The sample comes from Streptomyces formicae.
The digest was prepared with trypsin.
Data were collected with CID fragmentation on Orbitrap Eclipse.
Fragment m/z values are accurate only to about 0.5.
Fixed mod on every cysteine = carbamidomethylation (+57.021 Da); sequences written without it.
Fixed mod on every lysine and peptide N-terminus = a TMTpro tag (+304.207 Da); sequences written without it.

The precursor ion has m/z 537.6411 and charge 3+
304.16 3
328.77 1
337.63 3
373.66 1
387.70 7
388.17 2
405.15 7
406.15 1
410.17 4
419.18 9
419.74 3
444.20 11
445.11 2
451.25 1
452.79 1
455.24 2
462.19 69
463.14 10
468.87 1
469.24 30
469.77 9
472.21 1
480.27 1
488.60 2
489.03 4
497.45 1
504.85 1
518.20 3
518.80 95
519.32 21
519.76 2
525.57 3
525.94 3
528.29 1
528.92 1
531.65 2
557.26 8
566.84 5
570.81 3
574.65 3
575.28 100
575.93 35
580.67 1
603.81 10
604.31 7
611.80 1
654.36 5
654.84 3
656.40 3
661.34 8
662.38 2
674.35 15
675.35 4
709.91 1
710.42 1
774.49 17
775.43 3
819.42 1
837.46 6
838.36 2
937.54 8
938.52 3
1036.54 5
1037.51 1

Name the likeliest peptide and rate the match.
ELGGLYVLGTER (prob. 99%)

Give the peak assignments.
304.16 → y2+
337.63 → y6++
405.15 → y3+
406.15 → y3+ isotope
410.17 → y7-H2O++
419.18 → y7++
444.20 → y4-H2O+
445.11 → y4-H2O+ isotope
462.19 → y4+
463.14 → y4+ isotope
469.24 → b6++
518.80 → b7++
519.32 → a2+
557.26 → y5-H2O+
575.28 → y5+
603.81 → b9++
604.31 → b3+
654.36 → b10++
661.34 → b4+
662.38 → b4+ isotope
674.35 → y6+
675.35 → y6+ isotope
774.49 → b5+
775.43 → b5+ isotope
837.46 → y7+
838.36 → y7+ isotope
937.54 → b6+
938.52 → b6+ isotope
1036.54 → b7+
1037.51 → b7+ isotope

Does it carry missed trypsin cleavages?
Zero missed sites.

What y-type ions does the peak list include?
y2, y3, y4, y5, y6 and y7.

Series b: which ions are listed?
b3, b4, b5, b6, b7, b9 and b10.

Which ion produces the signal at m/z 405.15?
Peak at m/z 405.15, assigned y3+: the last 3 residues (TER), charge 1+.